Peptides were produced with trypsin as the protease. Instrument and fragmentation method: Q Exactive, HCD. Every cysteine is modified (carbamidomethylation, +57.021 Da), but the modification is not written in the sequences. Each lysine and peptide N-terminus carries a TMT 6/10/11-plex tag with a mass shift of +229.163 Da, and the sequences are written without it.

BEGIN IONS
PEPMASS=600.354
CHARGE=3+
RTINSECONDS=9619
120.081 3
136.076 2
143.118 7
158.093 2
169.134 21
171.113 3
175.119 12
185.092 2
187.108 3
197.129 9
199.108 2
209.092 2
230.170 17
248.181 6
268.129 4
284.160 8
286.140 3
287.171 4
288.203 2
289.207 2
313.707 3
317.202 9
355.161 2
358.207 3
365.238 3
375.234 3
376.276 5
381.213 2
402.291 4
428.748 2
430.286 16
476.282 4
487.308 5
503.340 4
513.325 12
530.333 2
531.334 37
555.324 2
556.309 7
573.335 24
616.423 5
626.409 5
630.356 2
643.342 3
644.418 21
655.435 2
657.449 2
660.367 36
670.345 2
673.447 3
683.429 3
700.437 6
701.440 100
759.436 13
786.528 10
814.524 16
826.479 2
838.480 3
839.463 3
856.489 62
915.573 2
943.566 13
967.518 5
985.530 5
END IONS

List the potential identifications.
SLTLGIEPVSPTSLR (99%)

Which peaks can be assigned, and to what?
701.440	b5
856.489	y8
531.334	b3
660.367	y6
573.335	y5
644.418	b4
169.134	internal-PV-CO
230.170	whole tag
814.524	b6
430.286	b2
943.566	b7
759.436	y7
175.119	y1
513.325	b3-H2O
786.528	a6
317.202	b1
197.129	internal-PV
284.160	internal-PVS
143.118	internal-LG-CO
556.309	y5-NH3
626.409	b4-H2O
616.423	a4
985.530	y9
967.518	y9-H2O
268.129	internal-SPT-H2O
402.291	a2
503.340	a3
287.171	y5^2+
476.282	y4
643.342	y6-NH3
839.463	y8-NH3
171.113	internal-LG
375.234	y3
683.429	b5-H2O
838.480	y8-H2O
286.140	internal-SPT
187.108	internal-VS
358.207	y3-NH3
673.447	a5
158.093	y1-NH3
289.207	a1
555.324	y5-H2O
288.203	y2
199.108	internal-PT
428.748	y8^2+
915.573	a7
185.092	internal-SP
381.213	internal-PVSP

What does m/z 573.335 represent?
The signal at m/z 573.335 is annotated y5: the last 5 residues (PTSLR), charge 1+.

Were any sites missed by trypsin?
No missed sites.

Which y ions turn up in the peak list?
y1, y2, y3, y4, y5, y6, y7, y8 and y9.